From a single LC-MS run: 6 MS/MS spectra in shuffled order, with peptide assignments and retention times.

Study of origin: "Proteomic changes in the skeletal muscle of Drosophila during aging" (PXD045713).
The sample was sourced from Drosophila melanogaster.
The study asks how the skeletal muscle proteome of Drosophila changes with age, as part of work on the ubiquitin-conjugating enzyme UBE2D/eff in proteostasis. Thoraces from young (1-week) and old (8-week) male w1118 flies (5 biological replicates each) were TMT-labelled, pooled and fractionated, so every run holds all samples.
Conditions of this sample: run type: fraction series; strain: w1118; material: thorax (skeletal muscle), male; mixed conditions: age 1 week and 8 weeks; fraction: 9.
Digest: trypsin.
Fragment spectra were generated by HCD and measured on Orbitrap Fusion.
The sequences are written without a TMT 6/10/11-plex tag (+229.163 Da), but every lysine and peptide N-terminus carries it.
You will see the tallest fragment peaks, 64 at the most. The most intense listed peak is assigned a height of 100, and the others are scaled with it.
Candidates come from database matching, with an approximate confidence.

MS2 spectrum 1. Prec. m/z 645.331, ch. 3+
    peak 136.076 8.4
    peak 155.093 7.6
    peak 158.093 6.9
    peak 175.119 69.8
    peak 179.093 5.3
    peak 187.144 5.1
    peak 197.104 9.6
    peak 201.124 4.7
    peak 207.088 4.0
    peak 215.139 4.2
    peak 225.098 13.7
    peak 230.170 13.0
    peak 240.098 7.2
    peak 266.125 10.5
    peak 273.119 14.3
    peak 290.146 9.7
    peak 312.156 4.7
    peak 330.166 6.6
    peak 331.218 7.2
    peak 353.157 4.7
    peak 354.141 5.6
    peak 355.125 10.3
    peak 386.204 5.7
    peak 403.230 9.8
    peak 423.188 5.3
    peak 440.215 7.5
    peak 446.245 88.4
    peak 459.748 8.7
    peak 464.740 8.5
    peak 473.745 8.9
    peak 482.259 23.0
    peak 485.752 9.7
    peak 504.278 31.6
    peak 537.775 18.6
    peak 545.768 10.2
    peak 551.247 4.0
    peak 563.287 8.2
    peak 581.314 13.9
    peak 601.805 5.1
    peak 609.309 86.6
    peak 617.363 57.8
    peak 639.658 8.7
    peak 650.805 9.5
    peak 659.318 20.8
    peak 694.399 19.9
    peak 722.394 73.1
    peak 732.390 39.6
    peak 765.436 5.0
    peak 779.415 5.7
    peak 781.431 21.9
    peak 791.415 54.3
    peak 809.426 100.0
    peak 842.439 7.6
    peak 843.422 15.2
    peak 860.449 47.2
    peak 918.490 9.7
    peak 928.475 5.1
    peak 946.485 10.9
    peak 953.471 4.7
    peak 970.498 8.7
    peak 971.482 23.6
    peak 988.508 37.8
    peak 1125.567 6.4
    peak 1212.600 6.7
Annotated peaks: y(1) +R = 175.119, y(2) +D = 290.146, y(3) +I = 403.230, y(4) +T = 504.278, y(5) +I = 617.363, y(6) +D = 732.390, y(7) +Q = 860.449, y(8) +Q = 988.508, y(9) +H = 1125.567, y(9)^2 = 563.287, y(10) +S = 1212.600, b(1) +T = 331.218, b(2) +D = 446.245, b(3) +Y = 609.309, b(4) +L = 722.394, b(5) +S = 809.426, b(6) +H = 946.485, b(6)^2 = 473.745, b(7)^2 +Q = 537.775, b(8)^2 +Q = 601.805, b(9)^2 +D = 659.318, y(1)-NH3 = 158.093, y(2)-NH3 = 273.119, y(3)-NH3 = 386.204, y(7)-H2O = 842.439, y(7)-NH3 = 843.422, y(8)-H2O = 970.498, y(8)-NH3 = 971.482, y(8)-H2O^2 = 485.752, b(5)-H2O = 791.415, b(6)-H2O = 928.475, b(6)-H2O^2 = 464.740, b(9)-NH3^2 = 650.805, a(3) = 581.314, a(4) = 694.399, a(5) = 781.431, a(6) = 918.490, precursor-NH3^3 = 639.658, internal IT-CO = 187.144, internal SH-CO = 197.104, internal LS = 201.124, internal SH-H2O = 207.088, internal IT = 215.139, internal SH = 225.098, internal HQ = 266.125, internal DIT-H2O = 312.156, internal DIT = 330.166, internal SHQ = 353.157, Y immonium = 136.076, cleaved tag = 230.170
Candidate: TDYLSHQQDITIDR (0.99)
Elution time: 44.0 minutes

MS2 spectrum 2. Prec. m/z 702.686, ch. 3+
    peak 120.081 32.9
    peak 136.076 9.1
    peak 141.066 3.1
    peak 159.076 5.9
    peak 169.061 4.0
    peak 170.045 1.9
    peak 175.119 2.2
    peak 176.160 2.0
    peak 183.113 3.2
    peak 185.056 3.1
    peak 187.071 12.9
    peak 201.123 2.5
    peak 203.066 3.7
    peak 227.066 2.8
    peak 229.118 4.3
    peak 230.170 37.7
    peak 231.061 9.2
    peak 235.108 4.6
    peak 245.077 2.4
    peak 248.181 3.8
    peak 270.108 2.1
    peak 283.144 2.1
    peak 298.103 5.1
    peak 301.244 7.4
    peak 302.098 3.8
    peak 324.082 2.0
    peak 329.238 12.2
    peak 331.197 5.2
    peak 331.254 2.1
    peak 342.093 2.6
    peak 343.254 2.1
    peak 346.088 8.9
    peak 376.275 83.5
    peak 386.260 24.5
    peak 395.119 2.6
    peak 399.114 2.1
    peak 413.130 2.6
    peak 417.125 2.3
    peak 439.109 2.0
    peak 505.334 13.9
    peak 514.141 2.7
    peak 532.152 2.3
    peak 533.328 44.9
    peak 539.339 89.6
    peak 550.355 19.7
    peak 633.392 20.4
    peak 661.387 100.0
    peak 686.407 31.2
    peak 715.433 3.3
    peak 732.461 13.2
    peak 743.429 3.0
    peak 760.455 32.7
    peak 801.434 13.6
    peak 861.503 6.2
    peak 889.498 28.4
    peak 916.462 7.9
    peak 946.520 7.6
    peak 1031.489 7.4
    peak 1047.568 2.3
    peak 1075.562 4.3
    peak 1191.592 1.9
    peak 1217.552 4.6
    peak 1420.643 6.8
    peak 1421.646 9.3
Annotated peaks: y(1) +K = 376.275, y(2) +Y = 539.339, y(3) +F = 686.407, y(4) +D = 801.434, y(5) +D = 916.462, y(6) +D = 1031.489, y(8) +GE = 1217.552, b(1) +V = 329.238, b(2) +G = 386.260, b(3) +F = 533.328, b(4) +Q = 661.387, b(5) +V = 760.455, b(6) +E = 889.498, b(7) +G = 946.520, b(8) +E = 1075.562, b(11) +DDD = 1420.643, b(5)-NH3 = 743.429, a(1) = 301.244, a(3) = 505.334, a(4) = 633.392, a(5) = 732.461, a(6) = 861.503, a(8) = 1047.568, internal EG-CO = 159.076, internal EG-H2O = 169.061, internal EG = 187.071, internal VE-CO = 201.123, internal DD-CO = 203.066, internal ED-H2O = 227.066, internal VE = 229.118, internal DD = 231.061, internal ED = 245.077, internal GED = 302.098, internal DDD = 346.088, internal GEDD = 417.125, F immonium = 120.081, Y immonium = 136.076, cleaved tag = 230.170, b(11) isotope = 1421.646
Candidate: VGFQVEGEDDDFYK (0.99)
Elution time: 82.5 minutes

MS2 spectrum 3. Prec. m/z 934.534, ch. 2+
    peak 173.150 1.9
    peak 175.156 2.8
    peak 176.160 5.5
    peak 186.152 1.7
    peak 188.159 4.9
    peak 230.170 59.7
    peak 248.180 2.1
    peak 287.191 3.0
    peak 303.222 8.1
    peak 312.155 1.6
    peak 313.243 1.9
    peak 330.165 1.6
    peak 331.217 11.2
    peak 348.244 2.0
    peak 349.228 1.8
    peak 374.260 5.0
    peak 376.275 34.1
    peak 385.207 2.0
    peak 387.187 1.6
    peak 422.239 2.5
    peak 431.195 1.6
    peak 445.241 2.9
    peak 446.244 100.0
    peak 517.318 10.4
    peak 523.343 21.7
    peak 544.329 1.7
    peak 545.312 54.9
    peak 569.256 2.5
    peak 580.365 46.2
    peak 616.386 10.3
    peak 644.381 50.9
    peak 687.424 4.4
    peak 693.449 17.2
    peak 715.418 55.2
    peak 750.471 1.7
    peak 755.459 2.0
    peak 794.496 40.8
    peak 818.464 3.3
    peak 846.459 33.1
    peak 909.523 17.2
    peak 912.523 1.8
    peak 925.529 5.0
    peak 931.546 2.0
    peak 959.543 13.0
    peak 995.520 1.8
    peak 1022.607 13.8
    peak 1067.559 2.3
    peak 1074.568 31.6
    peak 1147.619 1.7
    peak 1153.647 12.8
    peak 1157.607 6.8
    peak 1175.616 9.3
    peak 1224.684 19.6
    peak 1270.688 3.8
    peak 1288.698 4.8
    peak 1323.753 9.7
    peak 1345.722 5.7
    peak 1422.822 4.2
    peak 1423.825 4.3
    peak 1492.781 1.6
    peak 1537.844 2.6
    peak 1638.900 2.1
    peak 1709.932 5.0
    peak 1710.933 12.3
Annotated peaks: y(1) +K = 376.275, y(2) +F = 523.343, y(3) +G = 580.365, y(4) +L = 693.449, y(5) +T = 794.496, y(6) +D = 909.523, y(7) +L = 1022.607, y(8) +M = 1153.647, y(9) +A = 1224.684, y(10) +V = 1323.753, y(11) +V = 1422.822, y(12) +D = 1537.844, b(1) +T = 331.217, b(2) +D = 446.244, b(3) +V = 545.312, b(4) +V = 644.381, b(5) +A = 715.418, b(6) +M = 846.459, b(7) +L = 959.543, b(8) +D = 1074.568, b(9) +T = 1175.616, b(10) +L = 1288.698, b(11) +G = 1345.722, b(12) +F = 1492.781, b(9)-H2O = 1157.607, b(10)-H2O = 1270.688, a(1) = 303.222, a(3) = 517.318, a(4) = 616.386, a(5) = 687.424, a(6) = 818.464, a(7) = 931.546, a(9) = 1147.619, precursor-H2O^2 = 925.529, internal LDT-H2O = 312.155, internal LDT = 330.165, internal DVVA = 385.207, internal DTLG = 387.187, internal AMLD = 431.195, cleaved tag = 230.170, y(11) isotope = 1423.825
Candidate: TDVVAMLDTLGFK (0.99)
Elution time: 141.3 minutes

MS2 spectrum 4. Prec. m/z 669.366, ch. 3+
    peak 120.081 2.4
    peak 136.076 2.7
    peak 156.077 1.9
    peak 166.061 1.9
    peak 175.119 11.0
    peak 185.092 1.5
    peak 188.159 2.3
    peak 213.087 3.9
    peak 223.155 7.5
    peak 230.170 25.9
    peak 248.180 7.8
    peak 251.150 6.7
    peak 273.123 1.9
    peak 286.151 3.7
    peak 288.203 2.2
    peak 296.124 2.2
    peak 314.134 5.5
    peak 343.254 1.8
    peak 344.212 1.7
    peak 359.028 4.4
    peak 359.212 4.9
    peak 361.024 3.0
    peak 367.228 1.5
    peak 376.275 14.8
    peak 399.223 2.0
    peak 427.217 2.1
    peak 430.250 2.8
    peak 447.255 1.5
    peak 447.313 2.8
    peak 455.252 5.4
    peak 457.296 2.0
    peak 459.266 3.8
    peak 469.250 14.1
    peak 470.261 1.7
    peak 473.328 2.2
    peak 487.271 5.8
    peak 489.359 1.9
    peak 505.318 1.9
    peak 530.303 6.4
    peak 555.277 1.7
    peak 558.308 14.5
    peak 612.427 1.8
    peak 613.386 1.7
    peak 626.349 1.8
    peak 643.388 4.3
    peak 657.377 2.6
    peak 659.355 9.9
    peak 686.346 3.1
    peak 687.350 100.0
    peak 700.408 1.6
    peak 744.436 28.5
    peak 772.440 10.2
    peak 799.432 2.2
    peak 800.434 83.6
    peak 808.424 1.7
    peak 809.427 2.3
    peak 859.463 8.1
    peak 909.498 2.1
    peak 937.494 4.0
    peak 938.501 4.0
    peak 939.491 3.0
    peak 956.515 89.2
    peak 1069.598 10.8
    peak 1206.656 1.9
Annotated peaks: y(1) +R = 175.119, y(4) +GVQ = 459.266, y(5) +A = 530.303, y(6) +L = 643.388, y(7) +T = 744.436, y(8) +D = 859.463, y(9) +P = 956.515, y(10) +L = 1069.598, y(11) +H = 1206.656, b(1) +E = 359.212, b(2) +A = 430.250, b(3) +G = 487.271, b(4) +A = 558.308, b(5) +E = 687.350, b(6) +I = 800.434, b(7) +H = 937.494, b(7)^2 = 469.250, y(2)-NH3 = 286.151, y(9)-H2O = 938.501, y(9)-NH3 = 939.491, a(5) = 659.355, a(6) = 772.440, a(7) = 909.498, internal PD-CO = 185.092, internal PD = 213.087, internal IH-CO = 223.155, internal IH = 251.150, internal PDT-H2O = 296.124, internal PDT = 314.134, internal LPDT = 427.217, internal PDTLAG = 555.277, cleaved tag = 230.170
Candidate: EAGAEIHLPDTLAGVQR (0.99)
Elution time: 70.0 minutes

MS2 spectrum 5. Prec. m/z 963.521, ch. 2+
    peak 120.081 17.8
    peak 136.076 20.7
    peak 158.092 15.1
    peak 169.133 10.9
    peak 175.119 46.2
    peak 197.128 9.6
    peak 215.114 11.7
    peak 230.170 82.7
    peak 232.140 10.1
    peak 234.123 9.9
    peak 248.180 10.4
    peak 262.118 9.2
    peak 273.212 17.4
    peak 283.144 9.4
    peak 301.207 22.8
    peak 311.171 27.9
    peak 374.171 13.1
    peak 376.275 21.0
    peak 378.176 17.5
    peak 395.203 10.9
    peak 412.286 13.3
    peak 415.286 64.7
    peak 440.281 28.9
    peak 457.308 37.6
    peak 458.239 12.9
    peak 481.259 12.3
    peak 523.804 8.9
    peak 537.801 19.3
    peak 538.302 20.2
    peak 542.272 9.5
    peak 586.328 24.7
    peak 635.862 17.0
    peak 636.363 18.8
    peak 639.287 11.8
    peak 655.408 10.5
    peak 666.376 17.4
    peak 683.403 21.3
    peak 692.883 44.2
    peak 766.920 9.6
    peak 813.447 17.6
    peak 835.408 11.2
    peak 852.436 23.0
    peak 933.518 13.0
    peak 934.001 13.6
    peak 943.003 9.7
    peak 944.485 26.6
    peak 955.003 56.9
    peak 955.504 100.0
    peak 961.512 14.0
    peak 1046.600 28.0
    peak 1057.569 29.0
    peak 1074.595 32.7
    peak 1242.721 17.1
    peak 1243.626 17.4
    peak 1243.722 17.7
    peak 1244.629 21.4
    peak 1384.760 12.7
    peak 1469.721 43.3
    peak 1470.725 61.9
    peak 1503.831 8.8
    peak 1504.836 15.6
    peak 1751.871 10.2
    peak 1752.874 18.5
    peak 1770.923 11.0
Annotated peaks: y(1) +R = 175.119, y(2) +G = 232.140, y(3) +Y = 395.203, y(4) +F = 542.272, y(7) +PVN = 852.436, y(10) +FML = 1243.626, y(12) +PE = 1469.721, b(1) +A = 301.207, b(2) +R = 457.308, b(4) +PE = 683.403, b(6) +FM = 961.512, b(7) +L = 1074.595, b(7)^2 = 537.801, b(8)^2 +P = 586.328, b(9)^2 +V = 635.862, b(10) +N = 1384.760, b(10)^2 = 692.883, y(1)-NH3 = 158.092, y(2)-NH3 = 215.114, y(3)-NH3 = 378.176, y(5)-NH3 = 639.287, y(7)-NH3 = 835.408, b(2)-NH3 = 440.281, b(4)-NH3 = 666.376, b(5)-NH3 = 813.447, b(6)-NH3 = 944.485, b(7)-NH3 = 1057.569, a(1) = 273.212, a(4) = 655.408, a(6) = 933.518, a(7) = 1046.600, precursor-NH3^2 = 955.003, internal PV-CO = 169.133, internal PV = 197.128, internal NF-CO = 234.123, internal NF = 262.118, internal PVN = 311.171, internal PEF = 374.171, internal PVNF = 458.239, F immonium = 120.081, Y immonium = 136.076, cleaved tag = 230.170, b(7)^2 isotope = 538.302, b(9)^2 isotope = 636.363, precursor-NH3^2 isotope = 955.504, y(10) isotope = 1244.629, y(12) isotope = 1470.725
Candidate: ARPEFMLPVNFYGR (0.99)
Elution time: 99.1 minutes

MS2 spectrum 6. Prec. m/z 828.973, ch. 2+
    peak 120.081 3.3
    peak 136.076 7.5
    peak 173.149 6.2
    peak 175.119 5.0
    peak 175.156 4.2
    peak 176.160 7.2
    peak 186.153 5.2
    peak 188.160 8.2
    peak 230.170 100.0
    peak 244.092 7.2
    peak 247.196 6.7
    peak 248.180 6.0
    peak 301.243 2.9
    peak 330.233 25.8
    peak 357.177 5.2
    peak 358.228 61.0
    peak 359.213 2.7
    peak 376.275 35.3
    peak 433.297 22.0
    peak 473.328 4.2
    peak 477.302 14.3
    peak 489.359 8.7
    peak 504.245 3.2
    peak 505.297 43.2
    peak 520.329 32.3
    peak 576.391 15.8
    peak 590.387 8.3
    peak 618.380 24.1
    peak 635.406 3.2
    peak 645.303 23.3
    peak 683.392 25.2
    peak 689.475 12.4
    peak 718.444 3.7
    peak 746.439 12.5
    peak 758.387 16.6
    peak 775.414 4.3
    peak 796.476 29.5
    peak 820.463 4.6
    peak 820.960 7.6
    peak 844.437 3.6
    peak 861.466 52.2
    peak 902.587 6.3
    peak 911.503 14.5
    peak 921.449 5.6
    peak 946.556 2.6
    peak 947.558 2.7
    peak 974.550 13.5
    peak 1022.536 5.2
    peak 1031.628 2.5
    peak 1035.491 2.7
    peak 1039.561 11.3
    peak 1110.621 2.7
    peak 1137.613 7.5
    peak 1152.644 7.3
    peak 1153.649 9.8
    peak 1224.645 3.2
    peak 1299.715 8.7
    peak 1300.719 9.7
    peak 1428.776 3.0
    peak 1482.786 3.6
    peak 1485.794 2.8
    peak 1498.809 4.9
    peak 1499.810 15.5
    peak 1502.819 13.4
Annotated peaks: y(1) +K = 376.275, y(2) +G = 433.297, y(3) +S = 520.329, y(4) +Y = 683.392, y(5) +L = 796.476, y(6) +D = 911.503, y(7) +Q = 1039.561, y(8) +L = 1152.644, y(9) +F = 1299.715, b(1) +Q = 358.228, b(2) +F = 505.297, b(3) +L = 618.380, b(4) +Q = 746.439, b(5) +D = 861.466, b(6) +L = 974.550, b(7) +Y = 1137.613, b(8) +S = 1224.645, y(7)-NH3 = 1022.536, b(5)-NH3 = 844.437, a(1) = 330.233, a(2) = 477.302, a(3) = 590.387, a(4) = 718.444, a(6) = 946.556, precursor-NH3^2 = 820.463, internal QD = 244.092, internal LQD = 357.177, internal FLQD = 504.245, F immonium = 120.081, Y immonium = 136.076, cleaved tag = 230.170, precursor-NH3^2 isotope = 820.960, a(6) isotope = 947.558, y(8) isotope = 1153.649, y(9) isotope = 1300.719
Candidate: QFLQDLYSGK (0.99)
Elution time: 91.7 minutes